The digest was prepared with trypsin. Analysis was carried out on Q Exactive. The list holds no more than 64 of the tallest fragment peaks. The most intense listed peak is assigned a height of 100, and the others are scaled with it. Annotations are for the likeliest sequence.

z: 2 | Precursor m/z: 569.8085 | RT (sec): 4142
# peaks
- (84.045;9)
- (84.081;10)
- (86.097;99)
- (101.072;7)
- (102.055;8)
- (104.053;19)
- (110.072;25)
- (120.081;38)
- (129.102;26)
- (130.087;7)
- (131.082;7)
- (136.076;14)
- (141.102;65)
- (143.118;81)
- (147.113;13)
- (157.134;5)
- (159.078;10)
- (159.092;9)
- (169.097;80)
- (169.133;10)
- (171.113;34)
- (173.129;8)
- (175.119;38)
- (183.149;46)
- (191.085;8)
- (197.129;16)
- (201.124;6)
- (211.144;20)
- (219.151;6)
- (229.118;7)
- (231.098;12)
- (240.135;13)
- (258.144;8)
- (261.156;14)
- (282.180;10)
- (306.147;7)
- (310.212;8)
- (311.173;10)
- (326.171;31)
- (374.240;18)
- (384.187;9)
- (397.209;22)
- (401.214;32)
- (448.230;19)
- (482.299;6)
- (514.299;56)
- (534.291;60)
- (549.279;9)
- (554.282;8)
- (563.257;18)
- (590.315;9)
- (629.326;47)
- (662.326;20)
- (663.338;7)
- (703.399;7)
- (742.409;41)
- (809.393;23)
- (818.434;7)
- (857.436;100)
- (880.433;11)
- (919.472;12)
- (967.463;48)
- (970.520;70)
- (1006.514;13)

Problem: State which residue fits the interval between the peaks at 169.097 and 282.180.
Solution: gap=113.083; residue=leucine or isoleucine (L/I); residue mass=113.084

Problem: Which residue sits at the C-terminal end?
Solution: R, that is, arginine.

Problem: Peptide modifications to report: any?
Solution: No modification to report.

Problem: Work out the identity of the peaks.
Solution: 84.045 is immonium E-H2O, 86.097 is immonium L/I, 102.055 is immonium E, 141.102 is a2, 169.097 is b2, 175.119 is y1, 183.149 is int. PL-CO, 201.124 is int. LD-CO, 211.144 is int. PL, 229.118 is int. LD, 282.180 is b3, 326.171 is int. PLD, 384.187 is y3-NH3, 397.209 is b4, 401.214 is y3, 514.299 is y4, 534.291 is y9++, 554.282 is int. PLDLD, 629.326 is y5, 742.409 is y6, 857.436 is y7, 970.520 is y8

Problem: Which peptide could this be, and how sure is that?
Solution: APLDLDLPER (prob. 0.99)
Another precursor seems to contribute: AVSAFVDWSR (2+, m/z 569.29): 171.113 is b2, 258.144 is b3, 448.230 is y3, 563.257 is y4, 662.326 is y5, 809.393 is y6, 880.433 is y7, 967.463 is y8